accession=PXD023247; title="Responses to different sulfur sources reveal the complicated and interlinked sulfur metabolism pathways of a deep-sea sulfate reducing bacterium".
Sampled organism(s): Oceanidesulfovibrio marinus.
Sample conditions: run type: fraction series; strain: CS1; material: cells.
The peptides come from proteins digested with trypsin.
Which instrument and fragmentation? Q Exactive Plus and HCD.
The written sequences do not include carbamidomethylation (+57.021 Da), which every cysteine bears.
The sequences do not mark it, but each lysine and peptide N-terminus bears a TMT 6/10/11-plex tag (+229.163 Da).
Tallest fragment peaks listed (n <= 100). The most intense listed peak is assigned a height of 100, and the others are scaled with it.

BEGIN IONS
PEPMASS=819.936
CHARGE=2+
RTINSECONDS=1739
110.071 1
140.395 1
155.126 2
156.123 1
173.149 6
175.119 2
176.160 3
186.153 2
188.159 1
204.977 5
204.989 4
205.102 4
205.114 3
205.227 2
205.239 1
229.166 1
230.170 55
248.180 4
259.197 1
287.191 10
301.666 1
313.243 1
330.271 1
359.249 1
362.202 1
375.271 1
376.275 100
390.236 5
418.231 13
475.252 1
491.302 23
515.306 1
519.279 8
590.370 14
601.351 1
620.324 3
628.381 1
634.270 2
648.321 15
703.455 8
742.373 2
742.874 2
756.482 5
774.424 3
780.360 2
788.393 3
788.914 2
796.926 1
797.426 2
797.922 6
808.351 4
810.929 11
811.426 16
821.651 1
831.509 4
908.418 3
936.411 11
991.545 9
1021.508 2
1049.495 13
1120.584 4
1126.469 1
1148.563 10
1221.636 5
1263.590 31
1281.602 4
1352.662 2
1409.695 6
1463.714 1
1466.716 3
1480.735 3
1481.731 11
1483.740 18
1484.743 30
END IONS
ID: GMTECQLVDK
Probability: 0.99
Formula: C63[13C]8H121N15[15N]2O22S2
Explained intensity: 70%
Stretches of unproven order: none
What each peak is:
  376.275 y1
  230.170 tag ion
  1263.590 b9
  491.302 y2
  811.426 p-NH3++
  648.321 b4
  590.370 y3
  418.231 b2
  1049.495 b7
  810.929 p-H2O++
  936.411 b6
  287.191 b1
  1148.563 b8
  991.545 y6
  519.279 b3
  703.455 y4
  390.236 a2
  1221.636 y8
  808.351 b5
  1120.584 y7
  831.509 y5
  908.418 a6
  620.324 a4
  780.360 a5
  1352.662 y9
  359.249 y1-NH3
  259.197 a1